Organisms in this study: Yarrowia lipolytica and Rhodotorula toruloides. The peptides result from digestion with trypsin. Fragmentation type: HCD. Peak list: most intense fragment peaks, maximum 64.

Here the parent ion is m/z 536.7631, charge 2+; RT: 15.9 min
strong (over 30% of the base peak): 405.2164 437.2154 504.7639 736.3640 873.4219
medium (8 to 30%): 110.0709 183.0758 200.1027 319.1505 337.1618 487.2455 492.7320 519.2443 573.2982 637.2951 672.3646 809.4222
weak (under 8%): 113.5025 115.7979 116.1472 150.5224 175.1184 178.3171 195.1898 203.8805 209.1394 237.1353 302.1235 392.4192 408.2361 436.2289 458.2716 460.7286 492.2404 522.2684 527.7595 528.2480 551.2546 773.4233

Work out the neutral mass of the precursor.
1071.512 Da = 2 × (m/z − 1.00728).

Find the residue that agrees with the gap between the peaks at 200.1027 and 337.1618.
The observed gap, 137.0591, agrees with the residue mass of histidine (H), 137.0589.

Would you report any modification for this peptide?
Yes, the peptide has oxidation on M6.

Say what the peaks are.
175.1184	y1 +R
522.2684	y4 +M(+15.99)SI
637.2951	y5 +D
319.1505	y5++
736.3640	y6 +V
873.4219	y7 +H
437.2154	y7++
200.1027	b2 +AQ
337.1618	b3 +H
436.2289	b4 +V
551.2546	b5 +D
458.2716	y4-CH4SO
573.2982	y5-CH4SO
672.3646	y6-CH4SO
809.4222	y7-CH4SO
405.2164	y7-CH4SO++
492.2404	y8-H2O++
492.7320	y8-NH3++
183.0758	b2-NH3
408.2361	a4
504.7639	precursor-CH4SO++
527.7595	precursor-H2O++
528.2480	precursor-NH3++
209.1394	int. HV-CO
237.1353	int. HV
110.0709	H immonium

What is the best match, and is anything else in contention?
AQHVDM(+15.99)SIR
Assignment confidence: very high
Alternative assignments: -

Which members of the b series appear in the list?
b2, b3, b4 and b5.

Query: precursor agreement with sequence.
The error is -1.4 ppm, given a calculated m/z of 536.7638.

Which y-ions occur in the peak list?
y1, y4, y5, y6 and y7.